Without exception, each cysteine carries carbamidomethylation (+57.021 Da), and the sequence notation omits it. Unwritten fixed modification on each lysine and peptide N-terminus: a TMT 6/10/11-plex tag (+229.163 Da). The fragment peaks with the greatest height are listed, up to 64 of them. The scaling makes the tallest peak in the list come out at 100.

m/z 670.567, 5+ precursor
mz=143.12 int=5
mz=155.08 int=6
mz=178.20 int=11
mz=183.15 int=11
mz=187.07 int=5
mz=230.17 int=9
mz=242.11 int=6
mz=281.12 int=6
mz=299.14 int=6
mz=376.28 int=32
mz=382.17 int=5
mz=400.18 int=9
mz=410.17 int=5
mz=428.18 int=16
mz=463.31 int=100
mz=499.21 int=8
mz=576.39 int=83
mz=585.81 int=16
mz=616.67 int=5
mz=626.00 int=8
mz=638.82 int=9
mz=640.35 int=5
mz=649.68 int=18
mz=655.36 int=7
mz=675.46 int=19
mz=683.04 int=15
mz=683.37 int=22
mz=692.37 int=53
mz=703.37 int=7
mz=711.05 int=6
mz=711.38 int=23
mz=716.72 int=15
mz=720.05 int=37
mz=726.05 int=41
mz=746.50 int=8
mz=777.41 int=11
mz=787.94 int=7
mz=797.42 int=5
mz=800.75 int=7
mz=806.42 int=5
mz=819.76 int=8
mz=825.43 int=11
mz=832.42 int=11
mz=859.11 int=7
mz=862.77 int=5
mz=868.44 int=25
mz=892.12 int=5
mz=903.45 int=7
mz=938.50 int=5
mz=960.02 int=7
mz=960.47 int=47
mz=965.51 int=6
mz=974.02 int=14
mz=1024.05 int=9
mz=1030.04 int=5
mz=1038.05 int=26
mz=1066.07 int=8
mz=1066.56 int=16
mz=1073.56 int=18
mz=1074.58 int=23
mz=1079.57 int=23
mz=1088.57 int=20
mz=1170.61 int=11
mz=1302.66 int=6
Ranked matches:
1. AQRPSQVHGLRDETAAQTPGSGEAVLSK - 0.90
Chemical formula: C136[13C]8H240N42[15N]2O47
Bonds covered: 13 of 27
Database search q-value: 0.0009
From protein: Transport and Golgi organization protein 1 homolog (Mia3, Q8BI84)
Residues whose order the peaks leave open: A1-D12, E13-A15, P19-G20
Fragment matches:
- y1, 376.28
- y2, 463.31
- y3, 576.39
- y4, 675.46
- y5, 746.50
- b12(2+), 787.94
- b15(2+), 938.50
- b15(3+), 626.00
- b16(2+), 974.02
- b16(3+), 649.68
- b17(2+), 1038.05
- b17(3+), 692.37
- b18(2+), 1088.57
- b18(3+), 726.05
- b20(3+), 777.41
- b21(3+), 806.42
- b22(3+), 825.43
- b23(3+), 868.44
- b24(3+), 892.12
- b16-NH3(2+), 965.51
- b18-H2O(2+), 1079.57
- int. PG, 155.08
- int. GE, 187.07
- int. PGS, 242.11
- int. PGSG, 299.14
- int. PGSGE, 428.18
- int. PGSGEA, 499.21
- tag ion, 230.17

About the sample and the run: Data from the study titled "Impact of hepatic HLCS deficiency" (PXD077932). The origin of the sample is Mus musculus. Recorded for this sample: run type: fraction series; material: liver; genotype: Hlcs floxed; time: 24 h fasted; tmt mix: eGFP-injected control and iCre-injected Hlcs liver knockout; fraction: 14. Digested with trypsin. Note that the data were acquired on Orbitrap Fusion Lumos with HCD fragmentation.